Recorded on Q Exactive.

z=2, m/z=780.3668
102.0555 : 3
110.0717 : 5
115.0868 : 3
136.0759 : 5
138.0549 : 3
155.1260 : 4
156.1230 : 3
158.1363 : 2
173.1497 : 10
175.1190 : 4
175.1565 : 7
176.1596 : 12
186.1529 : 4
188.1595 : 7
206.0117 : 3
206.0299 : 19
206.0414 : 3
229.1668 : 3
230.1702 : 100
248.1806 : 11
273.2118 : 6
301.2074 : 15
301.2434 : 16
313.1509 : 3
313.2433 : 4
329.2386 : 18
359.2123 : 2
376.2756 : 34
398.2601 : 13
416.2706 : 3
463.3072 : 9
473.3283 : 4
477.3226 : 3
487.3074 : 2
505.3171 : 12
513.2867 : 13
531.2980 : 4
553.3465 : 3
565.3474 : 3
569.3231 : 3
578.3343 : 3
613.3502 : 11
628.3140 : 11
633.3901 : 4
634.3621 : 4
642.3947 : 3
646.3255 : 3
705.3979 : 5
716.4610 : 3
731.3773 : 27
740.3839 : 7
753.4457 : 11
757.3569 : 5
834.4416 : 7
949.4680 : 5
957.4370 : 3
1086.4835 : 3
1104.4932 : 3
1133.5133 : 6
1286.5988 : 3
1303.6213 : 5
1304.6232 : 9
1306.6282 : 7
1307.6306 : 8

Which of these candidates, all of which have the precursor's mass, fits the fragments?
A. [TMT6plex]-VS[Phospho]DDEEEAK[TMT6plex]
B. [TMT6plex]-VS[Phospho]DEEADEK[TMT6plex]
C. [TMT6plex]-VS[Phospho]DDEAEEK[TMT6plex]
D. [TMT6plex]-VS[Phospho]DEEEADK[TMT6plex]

[TMT6plex]-VS[Phospho]DDEAEEK[TMT6plex], option C.

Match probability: 0.99
Assignments:
230.17: cleaved tag
376.28: y1
731.38: parent-H3PO4^2
329.24: b1
301.24: a1
513.29: b3-H3PO4
398.26: b2-H3PO4
505.32: y2
628.31: b4-H3PO4
834.44: y5
1133.51: y8-H3PO4
705.40: y4
949.47: y6
757.36: b5-H3PO4
634.36: y3
957.44: b7-H3PO4
102.06: immonium E
1086.48: b8-H3PO4
487.31: y2-H2O